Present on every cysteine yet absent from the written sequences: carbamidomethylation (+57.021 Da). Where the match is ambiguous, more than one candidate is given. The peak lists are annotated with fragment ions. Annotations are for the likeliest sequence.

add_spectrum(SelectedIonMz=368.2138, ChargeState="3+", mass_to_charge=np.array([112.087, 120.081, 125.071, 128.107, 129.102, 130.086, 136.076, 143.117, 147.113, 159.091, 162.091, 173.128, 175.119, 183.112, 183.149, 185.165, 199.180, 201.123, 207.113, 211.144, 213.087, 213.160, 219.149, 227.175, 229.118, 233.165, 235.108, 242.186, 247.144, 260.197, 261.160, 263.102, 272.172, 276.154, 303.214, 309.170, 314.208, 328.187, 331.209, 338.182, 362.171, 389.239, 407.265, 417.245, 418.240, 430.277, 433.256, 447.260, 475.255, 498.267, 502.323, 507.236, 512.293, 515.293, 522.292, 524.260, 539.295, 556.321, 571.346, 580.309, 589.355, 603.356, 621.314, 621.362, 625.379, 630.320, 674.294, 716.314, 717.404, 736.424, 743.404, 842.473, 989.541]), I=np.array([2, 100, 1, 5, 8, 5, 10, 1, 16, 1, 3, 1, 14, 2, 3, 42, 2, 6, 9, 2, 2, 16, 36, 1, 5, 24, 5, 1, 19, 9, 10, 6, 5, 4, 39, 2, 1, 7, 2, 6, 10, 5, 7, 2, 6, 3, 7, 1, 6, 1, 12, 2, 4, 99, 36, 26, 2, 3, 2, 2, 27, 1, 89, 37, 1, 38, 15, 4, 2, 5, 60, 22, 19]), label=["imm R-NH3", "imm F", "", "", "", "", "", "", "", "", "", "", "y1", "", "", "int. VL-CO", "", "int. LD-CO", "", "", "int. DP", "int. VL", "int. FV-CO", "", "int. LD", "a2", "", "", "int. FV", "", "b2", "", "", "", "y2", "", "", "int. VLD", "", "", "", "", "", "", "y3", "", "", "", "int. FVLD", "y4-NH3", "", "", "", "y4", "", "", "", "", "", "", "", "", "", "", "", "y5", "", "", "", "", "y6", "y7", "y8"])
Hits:
1) IFVLDPDKR	confident
Chemical formula: C51H83N13O14; Monoisotopic mass: 1101.6182 Da; Mass error: +1.2 ppm; Matched intensity: 58%; Backbone bonds with an ion: 8 of 8; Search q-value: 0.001

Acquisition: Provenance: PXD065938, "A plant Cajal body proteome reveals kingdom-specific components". The specimen is from Nicotiana benthamiana. Recorded for this sample: material: leaf nuclear fractions and isolated Cajal bodies; extract: fluorescence-activated sorted nuclei and particles, crosslink reversed; method: label-free, Orbitrap Exploris 480, top20 HCD; pooled peak list. The proteins were cleaved with trypsin. The peak lists were processed by MaxQuant, which moves fragments of known charge to their 1+ m/z.